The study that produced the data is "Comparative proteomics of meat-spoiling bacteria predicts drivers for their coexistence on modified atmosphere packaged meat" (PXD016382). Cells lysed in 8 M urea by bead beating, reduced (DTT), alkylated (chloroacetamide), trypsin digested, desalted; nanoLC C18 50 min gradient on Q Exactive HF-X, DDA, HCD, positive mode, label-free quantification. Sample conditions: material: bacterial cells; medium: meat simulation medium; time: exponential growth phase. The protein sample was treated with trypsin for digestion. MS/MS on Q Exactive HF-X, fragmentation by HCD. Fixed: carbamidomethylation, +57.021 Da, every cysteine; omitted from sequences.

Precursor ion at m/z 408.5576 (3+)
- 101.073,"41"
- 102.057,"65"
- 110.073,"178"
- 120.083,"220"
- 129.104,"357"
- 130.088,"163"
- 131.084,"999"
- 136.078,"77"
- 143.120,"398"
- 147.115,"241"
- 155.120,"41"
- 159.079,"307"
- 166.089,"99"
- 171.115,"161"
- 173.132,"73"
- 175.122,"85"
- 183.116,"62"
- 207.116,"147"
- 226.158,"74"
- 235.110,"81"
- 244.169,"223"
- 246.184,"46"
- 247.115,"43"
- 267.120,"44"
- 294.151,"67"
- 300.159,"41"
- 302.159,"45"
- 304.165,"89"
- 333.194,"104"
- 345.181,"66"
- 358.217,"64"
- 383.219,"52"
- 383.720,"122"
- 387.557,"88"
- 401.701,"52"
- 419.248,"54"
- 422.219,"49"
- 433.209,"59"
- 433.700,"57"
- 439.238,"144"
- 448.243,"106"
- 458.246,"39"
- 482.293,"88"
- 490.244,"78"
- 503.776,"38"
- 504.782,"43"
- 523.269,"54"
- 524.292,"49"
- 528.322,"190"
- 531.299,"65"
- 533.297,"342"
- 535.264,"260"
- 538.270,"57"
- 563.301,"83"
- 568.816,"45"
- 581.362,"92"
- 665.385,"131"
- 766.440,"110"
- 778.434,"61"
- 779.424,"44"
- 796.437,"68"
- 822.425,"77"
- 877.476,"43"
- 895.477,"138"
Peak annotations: 102.057 [E immonium], 110.073 [H immonium], 129.104 [y1-H2O], 130.088 [y1-NH3], 131.084 [a2], 143.120 [internal GI-CO], 147.115 [y1], 159.079 [b2], 171.115 [internal GI], 226.158 [y2-H2O], 244.169 [y2], 300.159 [internal GIE], 333.194 [y6^2+], 358.217 [y3], 383.720 [y7^2+], 422.219 [internal HGLN], 439.238 [y8-H2O^2+], 448.243 [y8^2+], 504.782 [y9^2+], 524.292 [y10-H2O^2+], 528.322 [y5], 533.297 [y10^2+], 568.816 [y11^2+], 665.385 [y6], 766.440 [y7], 895.477 [y8]
Peptide: SAGIETHGLNPK
Confidence: 99%
PTMs: none | Mass error: +16.6 ppm | Source protein: Arsenate reductase (Thioredoxin) (arsC, A0A7Z8G5R9) | Residues: 34-45 | Taxon: Carnobacterium divergens | Precursor neutral mass: 1222.651 Da | Order not fixed by the main ion series: G8-L9